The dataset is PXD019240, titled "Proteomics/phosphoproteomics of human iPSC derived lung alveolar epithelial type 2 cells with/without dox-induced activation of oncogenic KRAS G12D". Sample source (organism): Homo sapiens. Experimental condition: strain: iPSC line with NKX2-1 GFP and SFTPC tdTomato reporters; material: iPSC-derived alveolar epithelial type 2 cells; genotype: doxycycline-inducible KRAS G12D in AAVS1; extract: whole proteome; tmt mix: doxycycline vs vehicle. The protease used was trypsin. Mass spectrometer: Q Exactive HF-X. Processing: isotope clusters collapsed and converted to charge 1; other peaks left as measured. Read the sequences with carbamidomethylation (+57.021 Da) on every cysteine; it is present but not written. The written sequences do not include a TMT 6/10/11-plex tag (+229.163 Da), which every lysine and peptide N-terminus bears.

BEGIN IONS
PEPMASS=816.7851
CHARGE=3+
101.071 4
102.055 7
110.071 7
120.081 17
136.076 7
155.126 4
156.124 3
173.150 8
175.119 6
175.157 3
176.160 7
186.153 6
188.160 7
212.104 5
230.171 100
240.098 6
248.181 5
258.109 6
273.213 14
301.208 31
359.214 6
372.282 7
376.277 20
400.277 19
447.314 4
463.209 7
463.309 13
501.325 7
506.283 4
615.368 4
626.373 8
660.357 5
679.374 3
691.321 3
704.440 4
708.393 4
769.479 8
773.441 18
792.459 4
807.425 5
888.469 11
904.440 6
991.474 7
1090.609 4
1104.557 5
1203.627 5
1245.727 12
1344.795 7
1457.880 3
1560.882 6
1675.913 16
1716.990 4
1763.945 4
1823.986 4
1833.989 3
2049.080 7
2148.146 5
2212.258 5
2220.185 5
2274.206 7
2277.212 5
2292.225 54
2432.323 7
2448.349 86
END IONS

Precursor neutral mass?
2447.333 Da, i.e. (m/z − 1.00728) × 3.

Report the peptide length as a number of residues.
Number of residues: 15.

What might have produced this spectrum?
AVTNCESLVKDFYSK
Conf.: near certain

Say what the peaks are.
imm E 102.06, imm F 120.08, imm Y 136.08, intact tag 230.17, a(1) 273.21, b(1) 301.21, a(2) 372.28, y(1) 376.28, b(2) 400.28, y(2) 463.31, b(3) 501.33, b(4) 615.37, y(3) 626.37, y(4) 773.44, y(5) 888.47, b(6) 904.44, b(7) 991.47, b(8) 1104.56, b(9) 1203.63, y(6) 1245.73, y(7) 1344.80, y(8) 1457.88, b(10) 1560.88, b(11) 1675.91, y(11) 1833.99, y(13) 2049.08, y(14) 2148.15, precursor 2448.35

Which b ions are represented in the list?
b1, b2, b3, b4, b6, b7, b8, b9, b10 and b11.